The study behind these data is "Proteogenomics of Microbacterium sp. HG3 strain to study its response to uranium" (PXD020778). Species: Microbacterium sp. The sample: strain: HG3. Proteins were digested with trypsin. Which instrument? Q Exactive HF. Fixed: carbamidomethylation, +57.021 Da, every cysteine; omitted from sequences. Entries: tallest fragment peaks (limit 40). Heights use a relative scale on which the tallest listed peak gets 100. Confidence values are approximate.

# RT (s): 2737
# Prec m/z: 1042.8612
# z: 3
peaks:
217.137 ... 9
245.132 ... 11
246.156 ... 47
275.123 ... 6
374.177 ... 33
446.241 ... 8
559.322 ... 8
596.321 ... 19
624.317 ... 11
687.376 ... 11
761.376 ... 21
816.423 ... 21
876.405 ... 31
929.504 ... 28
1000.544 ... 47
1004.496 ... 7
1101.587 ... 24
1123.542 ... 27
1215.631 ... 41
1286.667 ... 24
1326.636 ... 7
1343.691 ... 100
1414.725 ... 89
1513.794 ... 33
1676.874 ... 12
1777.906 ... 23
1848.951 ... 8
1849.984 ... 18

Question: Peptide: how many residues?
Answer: The peptide has 28 residues.

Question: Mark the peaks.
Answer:
246.156 y2
446.241 y4
559.322 y5
687.376 y6
816.423 y7
929.504 y8
1000.544 y9
1101.587 y10
1215.631 y11
1286.667 y12
1343.691 y13
1414.725 y14
1513.794 y15
1676.874 y16
1777.906 y17
1848.951 y18
245.132 b2
374.177 b3
624.317 b5
761.376 b6
876.405 b7
1004.496 b8
1123.542 b9-H2O
217.137 a2
596.321 a5
275.123 internal-HH

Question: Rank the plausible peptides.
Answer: IMELHHDKHHATYVAGANTALEQLAEAR
Probability correct: 0.99